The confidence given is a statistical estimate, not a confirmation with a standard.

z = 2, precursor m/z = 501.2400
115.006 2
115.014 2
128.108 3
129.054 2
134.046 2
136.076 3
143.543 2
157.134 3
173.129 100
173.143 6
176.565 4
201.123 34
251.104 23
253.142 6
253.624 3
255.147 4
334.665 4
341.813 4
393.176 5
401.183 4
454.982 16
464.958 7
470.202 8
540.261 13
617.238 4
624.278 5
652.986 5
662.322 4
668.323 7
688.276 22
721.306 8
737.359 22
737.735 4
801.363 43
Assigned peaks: 134.046 [y1+], 470.202 [y4+], 617.238 [y5+], 688.276 [y6+], 801.363 [y7+], 401.183 [y7++], 201.123 [b2+], 624.278 [y6-CH4SO+], 737.359 [y7-CH4SO+], 173.129 [a2+]
Assignment: SILAM[Oxidation]HAQD
Match probability: 0.99
Calculated monoisotopic mass: 1000.4648 Da
Mass error: +0.7 ppm
Explained intensity: 64%
Neutral mass: 1000.465 Da
Order not shown by the fragments: S1-I2, H6-Q8

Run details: Sample: Homo sapiens. Note that fragmentation was by HCD.